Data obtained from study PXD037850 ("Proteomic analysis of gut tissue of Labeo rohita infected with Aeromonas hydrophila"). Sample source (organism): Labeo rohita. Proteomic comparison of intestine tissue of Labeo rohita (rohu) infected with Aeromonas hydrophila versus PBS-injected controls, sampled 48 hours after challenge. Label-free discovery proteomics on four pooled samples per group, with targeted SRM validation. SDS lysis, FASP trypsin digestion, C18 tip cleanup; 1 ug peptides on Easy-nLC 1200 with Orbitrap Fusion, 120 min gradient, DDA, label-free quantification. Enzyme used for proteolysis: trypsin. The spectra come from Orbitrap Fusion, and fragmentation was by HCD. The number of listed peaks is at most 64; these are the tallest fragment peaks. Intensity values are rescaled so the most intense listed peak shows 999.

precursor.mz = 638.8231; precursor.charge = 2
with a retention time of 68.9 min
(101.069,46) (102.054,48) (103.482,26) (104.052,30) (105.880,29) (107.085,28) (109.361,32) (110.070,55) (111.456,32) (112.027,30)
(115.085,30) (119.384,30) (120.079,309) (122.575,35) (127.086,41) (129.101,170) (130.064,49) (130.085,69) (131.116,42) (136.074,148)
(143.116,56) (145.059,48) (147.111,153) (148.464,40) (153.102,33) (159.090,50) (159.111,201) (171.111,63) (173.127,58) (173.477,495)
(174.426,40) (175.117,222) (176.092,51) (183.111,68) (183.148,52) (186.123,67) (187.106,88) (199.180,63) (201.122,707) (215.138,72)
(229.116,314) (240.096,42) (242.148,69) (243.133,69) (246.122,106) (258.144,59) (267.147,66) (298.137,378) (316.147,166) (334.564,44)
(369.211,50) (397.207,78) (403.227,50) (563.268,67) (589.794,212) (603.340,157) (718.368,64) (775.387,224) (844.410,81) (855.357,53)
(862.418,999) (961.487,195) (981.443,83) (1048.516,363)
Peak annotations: 175.117 [y1]; 403.227 [y3]; 603.340 [y5]; 718.368 [y6]; 775.387 [y7]; 862.418 [y8]; 961.487 [y9]; 1048.516 [y10]; 229.116 [b2]; 316.147 [b3]; 844.410 [y8-H2O]; 298.137 [b3-H2O]; 397.207 [b4-H2O]; 201.122 [a2]; 145.059 [internal SG]; 159.111 [internal SV-CO]; 187.106 [internal SV]
Candidate: DLSVSGDSLLDR
Confidence: 99%
Competing matches: none found
Mass error: +0.8 ppm | Backbone bonds with an ion: 8 of 11 | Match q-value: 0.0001 | Order taken from the database: D1-L2, S8-L9, L10-D11